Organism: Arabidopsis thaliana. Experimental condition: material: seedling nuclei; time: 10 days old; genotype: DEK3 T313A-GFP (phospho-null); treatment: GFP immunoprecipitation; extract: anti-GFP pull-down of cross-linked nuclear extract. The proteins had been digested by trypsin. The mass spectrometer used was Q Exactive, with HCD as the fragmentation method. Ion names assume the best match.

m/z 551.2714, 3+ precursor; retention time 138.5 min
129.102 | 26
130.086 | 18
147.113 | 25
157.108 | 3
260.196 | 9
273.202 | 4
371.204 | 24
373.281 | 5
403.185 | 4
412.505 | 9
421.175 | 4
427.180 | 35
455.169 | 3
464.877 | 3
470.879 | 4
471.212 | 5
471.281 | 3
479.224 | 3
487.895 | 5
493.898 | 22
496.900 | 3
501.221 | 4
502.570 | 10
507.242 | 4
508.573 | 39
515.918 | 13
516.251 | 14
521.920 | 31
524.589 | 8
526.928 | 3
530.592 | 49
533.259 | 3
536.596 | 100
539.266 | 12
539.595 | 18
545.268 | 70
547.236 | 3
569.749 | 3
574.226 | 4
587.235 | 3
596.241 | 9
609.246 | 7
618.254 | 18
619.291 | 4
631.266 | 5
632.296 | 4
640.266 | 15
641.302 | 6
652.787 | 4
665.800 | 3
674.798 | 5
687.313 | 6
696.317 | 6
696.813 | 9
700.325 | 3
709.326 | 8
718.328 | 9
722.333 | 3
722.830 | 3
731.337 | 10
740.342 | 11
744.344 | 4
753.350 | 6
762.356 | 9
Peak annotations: no assignments
Call: no reliable match